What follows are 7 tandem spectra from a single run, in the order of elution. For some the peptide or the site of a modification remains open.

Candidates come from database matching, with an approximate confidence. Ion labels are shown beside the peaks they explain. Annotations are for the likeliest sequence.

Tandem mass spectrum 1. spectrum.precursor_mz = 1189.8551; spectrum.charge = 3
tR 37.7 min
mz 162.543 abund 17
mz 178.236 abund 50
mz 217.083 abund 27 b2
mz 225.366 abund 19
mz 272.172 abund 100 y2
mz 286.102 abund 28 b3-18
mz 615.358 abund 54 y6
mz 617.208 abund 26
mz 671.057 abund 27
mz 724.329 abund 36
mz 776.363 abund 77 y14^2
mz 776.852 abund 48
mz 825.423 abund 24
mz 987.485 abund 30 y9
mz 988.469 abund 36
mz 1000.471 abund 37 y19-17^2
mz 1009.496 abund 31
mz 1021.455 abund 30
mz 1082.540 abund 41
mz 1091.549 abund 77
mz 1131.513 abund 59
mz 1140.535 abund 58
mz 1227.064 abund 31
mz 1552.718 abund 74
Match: TDSFSNTASSPDATS[+79.9663]PTGPLPSDQHQEDSGKAPR with an M+2 precursor
How sure: long shot, 15%
Runners-up: TDSFSNTASS[+79.9663]PDATSPTGPLPSDQHQEDSGKAPR with an M+2 precursor [long shot, 10%]; TDS[+79.9663]FSNTASSPDATSPTGPLPSDQHQEDSGKAPR with an M+2 precursor [long shot, 5%]; something unlisted [likely, 70%]

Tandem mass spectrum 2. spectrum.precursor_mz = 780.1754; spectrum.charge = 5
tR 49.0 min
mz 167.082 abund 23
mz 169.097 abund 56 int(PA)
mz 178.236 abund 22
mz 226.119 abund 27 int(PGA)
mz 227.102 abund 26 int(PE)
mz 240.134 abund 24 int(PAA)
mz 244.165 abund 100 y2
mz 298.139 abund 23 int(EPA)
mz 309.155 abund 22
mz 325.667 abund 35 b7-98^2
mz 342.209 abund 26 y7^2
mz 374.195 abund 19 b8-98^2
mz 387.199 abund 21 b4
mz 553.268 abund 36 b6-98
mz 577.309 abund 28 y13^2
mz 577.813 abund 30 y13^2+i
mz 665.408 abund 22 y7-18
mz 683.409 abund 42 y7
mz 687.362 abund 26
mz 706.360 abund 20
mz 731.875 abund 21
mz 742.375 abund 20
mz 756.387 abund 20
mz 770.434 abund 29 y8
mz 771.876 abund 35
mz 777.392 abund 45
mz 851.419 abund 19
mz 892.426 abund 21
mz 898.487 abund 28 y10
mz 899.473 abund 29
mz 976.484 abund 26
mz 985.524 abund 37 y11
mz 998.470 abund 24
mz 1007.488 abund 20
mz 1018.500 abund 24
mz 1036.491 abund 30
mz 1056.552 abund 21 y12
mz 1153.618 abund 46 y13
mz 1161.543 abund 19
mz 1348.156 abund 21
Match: GNKSPS[+79.9663]PPPDGSPAATPEIRVNHEPEPASGASPGATIPK with an M+2 precursor
How sure: toss-up, 55%
Runners-up: GNKSPSPPPDGS[+79.9663]PAATPEIRVN[+0.9840]HEPEPASGASPGATIPK with an M+1 precursor [long shot, 20%]; GNKSPSPPPDGS[+79.9663]PAATPEIRVNHEPEPASGASPGATIPK with an M+2 precursor [long shot, 5%]; GNKS[+79.9663]PSPPPDGSPAATPEIRVNHEPEPASGASPGATIPK with an M+2 precursor [long shot, 5%]; something unlisted [long shot, 15%]

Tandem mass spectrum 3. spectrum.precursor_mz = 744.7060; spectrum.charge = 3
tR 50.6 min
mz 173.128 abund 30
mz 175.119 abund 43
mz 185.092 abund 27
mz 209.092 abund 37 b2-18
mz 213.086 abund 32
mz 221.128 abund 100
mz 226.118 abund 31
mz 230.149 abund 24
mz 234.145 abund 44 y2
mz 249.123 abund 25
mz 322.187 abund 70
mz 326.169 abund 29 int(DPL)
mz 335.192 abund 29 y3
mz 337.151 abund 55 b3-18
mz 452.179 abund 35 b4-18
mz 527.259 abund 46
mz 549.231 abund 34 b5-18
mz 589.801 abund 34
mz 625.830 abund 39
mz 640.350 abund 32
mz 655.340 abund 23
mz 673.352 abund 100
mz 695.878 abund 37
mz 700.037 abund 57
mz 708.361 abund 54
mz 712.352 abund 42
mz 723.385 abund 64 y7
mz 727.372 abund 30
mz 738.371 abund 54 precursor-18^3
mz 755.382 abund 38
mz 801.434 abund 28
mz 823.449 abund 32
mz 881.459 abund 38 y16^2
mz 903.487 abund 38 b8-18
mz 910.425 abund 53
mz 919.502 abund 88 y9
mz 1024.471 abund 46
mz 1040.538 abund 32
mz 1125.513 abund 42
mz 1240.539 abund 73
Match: EPQDPLKLHSS[+79.9663]PVSSTLTSK with an M+1 precursor
How sure: likely, 70%
Runners-up: EPQDPLKLHS[+79.9663]SPVSSTLTSK with an M+1 precursor [long shot, 15%]

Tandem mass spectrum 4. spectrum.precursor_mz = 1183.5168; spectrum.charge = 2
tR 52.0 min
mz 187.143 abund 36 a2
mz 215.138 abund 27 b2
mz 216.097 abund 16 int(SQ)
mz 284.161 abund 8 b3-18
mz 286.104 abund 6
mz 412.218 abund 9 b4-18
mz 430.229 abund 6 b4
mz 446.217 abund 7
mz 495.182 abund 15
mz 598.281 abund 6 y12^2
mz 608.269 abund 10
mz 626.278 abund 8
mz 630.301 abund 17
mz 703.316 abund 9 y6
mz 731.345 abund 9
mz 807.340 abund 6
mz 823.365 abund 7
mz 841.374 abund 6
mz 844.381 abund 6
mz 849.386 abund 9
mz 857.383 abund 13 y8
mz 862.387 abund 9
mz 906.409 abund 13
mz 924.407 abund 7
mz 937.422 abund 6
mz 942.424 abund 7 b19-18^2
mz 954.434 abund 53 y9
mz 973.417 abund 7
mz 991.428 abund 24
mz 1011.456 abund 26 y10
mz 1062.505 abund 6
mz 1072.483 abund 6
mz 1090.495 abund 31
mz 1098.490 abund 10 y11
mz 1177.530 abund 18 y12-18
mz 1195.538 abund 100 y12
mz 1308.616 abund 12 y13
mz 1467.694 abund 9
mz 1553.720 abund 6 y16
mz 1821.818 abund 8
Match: TLSQSS[+79.9663]ESGTLPSGPPGHTMEVS
How sure: toss-up, 45%
Runners-up: TLSQS[+79.9663]SESGTLPSGPPGHTMEVS [long shot, 35%]; something unlisted [long shot, 20%]

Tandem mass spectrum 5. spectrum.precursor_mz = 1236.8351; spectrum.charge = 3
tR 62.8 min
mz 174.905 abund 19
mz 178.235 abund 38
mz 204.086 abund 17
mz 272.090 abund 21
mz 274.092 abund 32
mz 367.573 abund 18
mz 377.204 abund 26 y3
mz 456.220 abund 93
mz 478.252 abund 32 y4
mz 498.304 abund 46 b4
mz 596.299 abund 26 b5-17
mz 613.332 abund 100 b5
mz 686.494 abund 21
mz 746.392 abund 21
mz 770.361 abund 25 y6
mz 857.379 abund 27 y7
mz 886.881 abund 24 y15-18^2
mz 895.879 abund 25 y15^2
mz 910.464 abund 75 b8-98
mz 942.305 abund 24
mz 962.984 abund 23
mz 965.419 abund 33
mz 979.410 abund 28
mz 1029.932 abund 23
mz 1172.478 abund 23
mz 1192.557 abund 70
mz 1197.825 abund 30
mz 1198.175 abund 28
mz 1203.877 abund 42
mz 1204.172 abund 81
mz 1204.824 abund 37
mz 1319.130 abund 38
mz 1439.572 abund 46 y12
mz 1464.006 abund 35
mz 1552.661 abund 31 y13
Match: RLLDDIS[+79.9663]N[+0.9840]GYDDTEDGGHTLGDC[+57.0215]SYSYETTEK with an M+1 precursor
How sure: very likely, 90%
Runners-up: none
Chemical formula: C150H224N39O67PS | Intensity explained: 38%

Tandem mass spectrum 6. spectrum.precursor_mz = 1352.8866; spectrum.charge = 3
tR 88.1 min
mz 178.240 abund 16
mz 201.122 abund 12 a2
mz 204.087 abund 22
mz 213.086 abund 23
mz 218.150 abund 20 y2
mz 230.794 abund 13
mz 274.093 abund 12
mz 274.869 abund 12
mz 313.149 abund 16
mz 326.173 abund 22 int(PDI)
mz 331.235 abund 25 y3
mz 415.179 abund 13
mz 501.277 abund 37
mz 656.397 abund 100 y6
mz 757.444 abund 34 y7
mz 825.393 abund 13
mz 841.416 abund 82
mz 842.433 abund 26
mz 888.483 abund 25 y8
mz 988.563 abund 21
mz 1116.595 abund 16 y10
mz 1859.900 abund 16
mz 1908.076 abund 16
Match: IDEPNT[+79.9663]PYHNMIGDDEDAYSDS[+79.9663]EGNEVMTPDILAK with an M+1 precursor
How sure: long shot, 15%
Runners-up: IDEPNT[+79.9663]PYHNMIGDDEDAYS[+79.9663]DSEGNEVMTPDILAK with an M+1 precursor [long shot, 15%]; IDEPNT[+79.9663]PYHNMIGDDEDAY[+79.9663]SDSEGNEVMTPDILAK with an M+1 precursor [long shot, 5%]; IDEPNT[+79.9663]PY[+79.9663]HNMIGDDEDAYSDSEGNEVMTPDILAK with an M+1 precursor [long shot, 5%]; something unlisted [toss-up, 60%]

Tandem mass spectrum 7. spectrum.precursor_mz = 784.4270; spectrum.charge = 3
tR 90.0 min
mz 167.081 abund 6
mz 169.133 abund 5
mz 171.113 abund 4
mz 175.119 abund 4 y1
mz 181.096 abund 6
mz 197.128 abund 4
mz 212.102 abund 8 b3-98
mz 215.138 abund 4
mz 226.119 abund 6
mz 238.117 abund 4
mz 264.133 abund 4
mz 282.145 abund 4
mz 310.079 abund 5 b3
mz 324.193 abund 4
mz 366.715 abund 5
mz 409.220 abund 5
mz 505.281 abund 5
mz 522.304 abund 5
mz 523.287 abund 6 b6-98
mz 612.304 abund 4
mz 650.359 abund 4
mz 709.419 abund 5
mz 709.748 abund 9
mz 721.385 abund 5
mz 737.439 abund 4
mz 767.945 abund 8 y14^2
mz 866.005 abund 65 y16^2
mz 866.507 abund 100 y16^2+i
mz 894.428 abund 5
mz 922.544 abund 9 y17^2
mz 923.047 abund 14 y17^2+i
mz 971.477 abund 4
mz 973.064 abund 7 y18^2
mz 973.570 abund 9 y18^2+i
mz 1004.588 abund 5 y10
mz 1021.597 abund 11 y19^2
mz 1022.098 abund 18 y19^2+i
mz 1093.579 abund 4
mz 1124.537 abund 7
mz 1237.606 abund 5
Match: AGT[+79.9663]PTLPVFQVRPGLPPTPVAR
How sure: very likely, 90%
Runners-up: none
Chemical formula: C105H172N29O30P | Intensity explained: 68%

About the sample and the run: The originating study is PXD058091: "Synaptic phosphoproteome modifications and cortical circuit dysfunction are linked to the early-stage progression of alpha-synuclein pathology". Taxon: Mus musculus. Sample conditions: strain: C57; material: sensorimotor cortex homogenate; treatment: alpha-synuclein preformed fibrils; time: 3 months post-injection; extract: phosphopeptide enrichment (PolyMAC). Enzyme: trypsin. The measurements used Orbitrap Fusion Lumos as the mass spectrometer and HCD for fragmentation.